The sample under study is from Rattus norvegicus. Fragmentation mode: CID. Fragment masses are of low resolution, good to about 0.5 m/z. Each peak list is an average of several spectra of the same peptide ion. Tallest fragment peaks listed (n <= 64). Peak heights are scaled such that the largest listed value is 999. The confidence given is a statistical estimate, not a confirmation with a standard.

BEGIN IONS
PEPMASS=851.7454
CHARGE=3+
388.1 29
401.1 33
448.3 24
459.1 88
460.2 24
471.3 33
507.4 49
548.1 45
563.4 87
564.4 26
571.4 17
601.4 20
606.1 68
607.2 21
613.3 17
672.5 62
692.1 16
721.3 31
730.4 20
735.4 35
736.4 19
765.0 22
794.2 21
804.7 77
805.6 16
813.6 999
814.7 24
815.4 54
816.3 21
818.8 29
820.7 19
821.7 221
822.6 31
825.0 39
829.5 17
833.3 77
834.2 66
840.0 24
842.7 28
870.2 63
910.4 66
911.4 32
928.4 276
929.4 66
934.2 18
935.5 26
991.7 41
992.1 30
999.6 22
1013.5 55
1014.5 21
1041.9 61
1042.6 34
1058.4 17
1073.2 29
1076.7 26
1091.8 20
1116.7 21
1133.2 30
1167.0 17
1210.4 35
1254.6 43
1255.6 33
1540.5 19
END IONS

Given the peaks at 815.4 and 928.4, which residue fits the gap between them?
The separation is 113.0, consistent with leucine or isoleucine (L/I) at residue mass 113.1.

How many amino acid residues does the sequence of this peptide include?
Length: 22 residues.

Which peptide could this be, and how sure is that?
ELEVTDQLPGQSDQPWEQALNR (99%)

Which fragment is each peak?
459.1 is y7 2+ | 471.3 is b4 | 507.4 is y8 2+ | 601.4 is y5 | 672.5 is y11 2+ | 730.4 is y6 | 765.0 is y13 2+ | 813.6 is y14 2+ | 815.4 is b7 | 816.3 is b7 isotope | 910.4 is b8-H2O | 928.4 is b8 | 929.4 is b8 isotope | 991.7 is y17 2+ | 1013.5 is y8 | 1014.5 is y8 isotope | 1041.9 is y18 2+ | 1076.7 is b19 2+ | 1133.2 is b20 2+

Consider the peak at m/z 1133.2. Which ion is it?
That's b20 2+ at m/z 1133.2, in other words the first 20 residues (ELEVTDQLPGQSDQPWEQAL), charge 2+.

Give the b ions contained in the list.
b4, b7, b8, b19 and b20.

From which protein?
Apolipoprotein E (Apoe, P02650), residues 21 to 42.

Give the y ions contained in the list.
y5, y6, y7, y8, y11, y13, y14, y17 and y18.